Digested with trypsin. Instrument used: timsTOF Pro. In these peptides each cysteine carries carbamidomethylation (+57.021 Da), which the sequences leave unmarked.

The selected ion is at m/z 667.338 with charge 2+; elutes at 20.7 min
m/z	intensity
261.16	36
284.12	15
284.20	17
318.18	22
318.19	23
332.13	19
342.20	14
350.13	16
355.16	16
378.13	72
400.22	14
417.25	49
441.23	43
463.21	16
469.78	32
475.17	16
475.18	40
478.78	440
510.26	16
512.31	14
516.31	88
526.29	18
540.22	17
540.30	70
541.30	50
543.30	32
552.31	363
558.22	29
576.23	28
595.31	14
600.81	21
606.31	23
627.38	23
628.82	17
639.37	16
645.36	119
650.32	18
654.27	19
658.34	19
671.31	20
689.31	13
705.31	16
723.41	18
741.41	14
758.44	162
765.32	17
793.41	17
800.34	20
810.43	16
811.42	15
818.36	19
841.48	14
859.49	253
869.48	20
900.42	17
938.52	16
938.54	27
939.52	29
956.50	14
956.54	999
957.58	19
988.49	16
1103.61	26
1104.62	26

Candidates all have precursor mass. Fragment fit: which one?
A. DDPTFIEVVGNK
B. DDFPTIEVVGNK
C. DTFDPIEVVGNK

DDFPTIEVVGNK, choice B.

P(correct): 99%
Matched peaks: 261.16 (y2), 318.18 (y3), 342.20 (int. IEV), 378.13 (b3), 400.22 (y4-NH3), 417.25 (y4), 441.23 (int. PTIE), 469.78 (y9-H2O^2), 475.18 (b4), 478.78 (y9^2), 516.31 (y5), 540.30 (int. PTIEV), 543.30 (y10-H2O^2), 552.31 (y10^2), 558.22 (b5-H2O), 576.23 (b5), 600.81 (y11-H2O^2), 639.37 (int. PTIEVV), 645.36 (y6), 658.34 (precursor-H2O^2), 671.31 (b6-H2O), 689.31 (b6), 741.41 (y7-NH3), 758.44 (y7), 800.34 (b7-H2O), 818.36 (b7), 841.48 (y8-H2O), 859.49 (y8), 938.52 (y9-H2O), 939.52 (y9-NH3), 956.54 (y9), 1103.61 (y10)